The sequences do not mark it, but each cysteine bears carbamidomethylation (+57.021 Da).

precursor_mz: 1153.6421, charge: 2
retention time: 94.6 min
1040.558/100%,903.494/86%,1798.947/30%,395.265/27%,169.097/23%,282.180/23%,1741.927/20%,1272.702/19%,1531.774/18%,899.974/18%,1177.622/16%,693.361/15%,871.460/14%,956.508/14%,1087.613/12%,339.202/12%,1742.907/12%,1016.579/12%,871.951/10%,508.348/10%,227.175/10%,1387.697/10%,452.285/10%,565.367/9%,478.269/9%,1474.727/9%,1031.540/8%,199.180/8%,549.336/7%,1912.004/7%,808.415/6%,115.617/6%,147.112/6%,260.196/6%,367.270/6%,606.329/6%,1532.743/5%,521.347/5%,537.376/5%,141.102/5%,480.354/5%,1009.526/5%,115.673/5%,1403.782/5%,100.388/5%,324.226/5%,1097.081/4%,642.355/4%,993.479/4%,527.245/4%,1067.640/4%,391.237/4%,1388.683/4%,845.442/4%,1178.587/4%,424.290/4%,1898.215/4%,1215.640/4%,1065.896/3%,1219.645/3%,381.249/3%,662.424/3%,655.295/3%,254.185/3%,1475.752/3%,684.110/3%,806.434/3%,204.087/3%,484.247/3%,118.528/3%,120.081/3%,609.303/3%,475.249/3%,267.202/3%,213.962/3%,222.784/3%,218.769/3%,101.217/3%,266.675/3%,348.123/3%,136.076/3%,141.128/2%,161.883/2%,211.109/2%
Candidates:
#1 LLPALGPLGSDGQALPLSQSMLK, 99%
Modifications: none
Chemical formula: C103H176N26O31S
Theoretical neutral mass: 2305.2716 Da
Precursor mass error: -0.8 ppm
Intensity explained: 74%
Backbone bonds with an ion: 19 of 22
Precursor neutral mass: 2305.270 Da
Peaks accounted for: internal PA-CO (141.102), y1 (147.112), internal PA (169.097), a2 (199.180), b2 (227.175), y2 (260.196), internal LPA (282.180), b3 (324.226), internal PALG (339.202), a4 (367.270), internal LGPL (381.249), y3 (391.237), b4 (395.265), y4 (478.269), a5 (480.354), b5 (508.348), internal PLGSDG (527.245), a6 (537.376), internal PALGPL (549.336), b6 (565.367), y5 (606.329), b7 (662.424), y6 (693.361), y7 (806.434), y17^2+ (871.460), y18^2+ (899.974), y8 (903.494), y19^2+ (956.508), y9 (1016.579), y21-H2O^2+ (1031.540), y21^2+ (1040.558), y10 (1087.613), y22^2+ (1097.081), b13 (1219.645), y12 (1272.702), b15 (1403.782), y15 (1531.774), y17 (1741.927), y18 (1798.947), y19 (1912.004)

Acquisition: Source organism: Marchantia polymorpha. Recorded for this sample: run type: fraction series; material: thallus with rhizoids; pooled conditions: Tak-1, Tak-2, Mpfer-1, Mpmri-1; extract: strong cation exchange fractionation; fraction: SCX fraction 5. The protease used was trypsin. The mass spectrometer used was Q Exactive Plus, with HCD as the fragmentation method.